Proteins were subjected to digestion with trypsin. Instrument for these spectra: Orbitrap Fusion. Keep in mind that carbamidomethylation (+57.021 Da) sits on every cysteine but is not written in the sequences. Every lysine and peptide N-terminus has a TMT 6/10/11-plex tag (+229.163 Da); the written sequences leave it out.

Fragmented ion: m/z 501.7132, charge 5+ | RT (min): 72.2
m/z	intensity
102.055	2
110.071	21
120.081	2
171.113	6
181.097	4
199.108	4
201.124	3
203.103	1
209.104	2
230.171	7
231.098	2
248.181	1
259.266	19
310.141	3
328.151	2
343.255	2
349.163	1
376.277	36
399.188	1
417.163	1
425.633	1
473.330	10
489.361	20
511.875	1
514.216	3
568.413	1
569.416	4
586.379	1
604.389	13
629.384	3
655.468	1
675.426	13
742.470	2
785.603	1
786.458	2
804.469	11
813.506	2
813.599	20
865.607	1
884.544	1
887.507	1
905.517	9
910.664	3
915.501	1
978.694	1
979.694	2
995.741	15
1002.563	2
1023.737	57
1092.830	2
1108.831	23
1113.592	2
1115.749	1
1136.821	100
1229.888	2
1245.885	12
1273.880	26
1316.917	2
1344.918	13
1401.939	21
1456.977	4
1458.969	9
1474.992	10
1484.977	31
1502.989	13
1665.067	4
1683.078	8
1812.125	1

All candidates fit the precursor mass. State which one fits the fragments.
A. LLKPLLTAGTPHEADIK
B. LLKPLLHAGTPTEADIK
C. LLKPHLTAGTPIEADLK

The answer is LLKPLLHAGTPTEADIK, option B. The b and y ion matches total 10 for A, 15 for B and 8 for C.

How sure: high
What each peak is: 376.277 y_1+ +K, 489.361 y_2+ +I, 604.389 y_3+ +D, 675.426 y_4+ +A, 804.469 y_5+ +E, 905.517 y_6+ +T, 1002.563 y_7+ +P, 343.255 b_1+ +L, 813.599 b_3+ +LK, 1023.737 b_5+ +PL, 1136.821 b_6+ +L, 1273.880 b_7+ +H, 1344.918 b_8+ +A, 1401.939 b_9+ +G, 1502.989 b_10+ +T, 586.379 y_3-H2O+, 786.458 y_5-H2O+, 887.507 y_6-H2O+, 1484.977 b_10-H2O+, 1683.078 b_12-H2O+, 1812.125 b_13-H2O+, 785.603 a_3+, 995.741 a_5+, 1108.831 a_6+, 1245.885 a_7+, 1316.917 a_8+, 1474.992 a_10+, 171.113 int TP-CO, 181.097 int TP-H2O, 199.108 int TP, 203.103 int TE-CO, 209.104 int HA, 231.098 int TE, 310.141 int PTE-H2O, 328.151 int PTE, 399.188 int PTEA, 417.163 int TEAD, 514.216 int PTEAD, 102.055 imm. E, 110.071 imm. H, 230.171 whole tag